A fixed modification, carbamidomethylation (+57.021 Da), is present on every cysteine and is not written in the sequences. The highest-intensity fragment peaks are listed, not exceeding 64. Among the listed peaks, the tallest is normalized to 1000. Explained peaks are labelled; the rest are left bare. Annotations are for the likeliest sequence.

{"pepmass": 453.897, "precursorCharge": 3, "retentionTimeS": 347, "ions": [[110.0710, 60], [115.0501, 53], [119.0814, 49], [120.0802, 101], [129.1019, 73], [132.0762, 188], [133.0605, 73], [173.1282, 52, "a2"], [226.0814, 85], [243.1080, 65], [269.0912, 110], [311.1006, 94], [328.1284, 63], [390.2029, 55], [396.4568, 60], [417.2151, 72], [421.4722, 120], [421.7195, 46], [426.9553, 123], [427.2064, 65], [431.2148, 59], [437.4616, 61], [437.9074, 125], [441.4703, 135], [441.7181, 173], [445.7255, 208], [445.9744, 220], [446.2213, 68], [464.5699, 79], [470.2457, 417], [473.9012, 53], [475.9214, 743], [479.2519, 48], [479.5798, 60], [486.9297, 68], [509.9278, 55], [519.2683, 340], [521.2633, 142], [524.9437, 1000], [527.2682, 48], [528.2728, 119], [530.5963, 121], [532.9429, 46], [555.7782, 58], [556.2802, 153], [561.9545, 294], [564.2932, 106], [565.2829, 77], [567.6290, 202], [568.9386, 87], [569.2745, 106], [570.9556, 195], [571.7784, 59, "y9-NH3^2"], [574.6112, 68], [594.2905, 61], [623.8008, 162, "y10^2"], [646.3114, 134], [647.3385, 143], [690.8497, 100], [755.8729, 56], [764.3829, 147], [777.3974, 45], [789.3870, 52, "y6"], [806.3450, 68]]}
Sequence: LSQEINKNEER, 60%

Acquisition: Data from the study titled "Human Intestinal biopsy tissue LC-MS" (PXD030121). The analysed material came from Homo sapiens. Digestion: trypsin. The instrument was Orbitrap Exploris 480, and the fragmentation method was HCD.